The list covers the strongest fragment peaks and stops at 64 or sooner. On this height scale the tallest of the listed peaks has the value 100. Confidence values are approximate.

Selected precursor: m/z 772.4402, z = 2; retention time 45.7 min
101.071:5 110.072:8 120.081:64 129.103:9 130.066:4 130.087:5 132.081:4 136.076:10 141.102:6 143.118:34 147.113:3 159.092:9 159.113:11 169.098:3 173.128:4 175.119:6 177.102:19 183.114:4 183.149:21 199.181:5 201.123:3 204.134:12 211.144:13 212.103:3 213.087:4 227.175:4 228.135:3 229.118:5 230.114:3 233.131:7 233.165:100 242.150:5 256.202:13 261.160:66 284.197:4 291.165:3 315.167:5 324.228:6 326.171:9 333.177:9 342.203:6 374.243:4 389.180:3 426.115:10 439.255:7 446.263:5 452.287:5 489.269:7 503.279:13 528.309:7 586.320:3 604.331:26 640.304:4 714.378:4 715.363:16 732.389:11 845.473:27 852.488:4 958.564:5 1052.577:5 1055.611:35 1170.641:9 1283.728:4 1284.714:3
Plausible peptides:
  FLLDPILQTGLE[+57.0215]K: 75%
  other: 25%
Fragment matches: 147.113 [y1] | 333.177 [y2] | 446.263 [y3] | 503.279 [y4] | 604.331 [y5] | 732.389 [y6] | 845.473 [y7] | 958.564 [y8] | 1055.611 [y9] | 528.309 [y9++] | 1170.641 [y10] | 1283.728 [y11] | 261.160 [b2] | 374.243 [b3] | 489.269 [b4] | 586.320 [b5] | 129.103 [y1-H2O] | 130.087 [y1-NH3] | 315.167 [y2-H2O] | 714.378 [y6-H2O] | 715.363 [y6-NH3] | 233.165 [a2] | 183.149 [internal PI-CO] | 199.181 [internal LL-CO] | 201.123 [internal LD-CO] | 211.144 [internal PI] | 212.103 [internal QT-H2O] | 213.087 [internal DP] | 227.175 [internal LL] | 229.118 [internal LD] | 230.114 [internal QT] | 242.150 [internal LQ] | 324.228 [internal PIL] | 326.171 [internal LDP] | 342.203 [internal LLD] | 439.255 [internal LLDP] | 452.287 [internal PILQ] | 101.071 [Imm-Q] | 120.081 [Imm-F]

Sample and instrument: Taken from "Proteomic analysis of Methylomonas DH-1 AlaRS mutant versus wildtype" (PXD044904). Sampled organism(s): Methylomonas sp. The study asks why a single-point mutation (L219M) in alanyl-tRNA synthetase raises lactate tolerance in the methanotroph Methylomonas sp. DH-1. Whole-cell proteomes of strains carrying wild-type AlaRS or AlaRS L219M were compared under normal growth and lactate stress. Conditions of this sample: strain: DH-1; material: cells; medium: nitrate mineral salts medium with 20% methane. Protein cleavage by trypsin. MS instrument: Q Exactive Plus | fragmentation: HCD.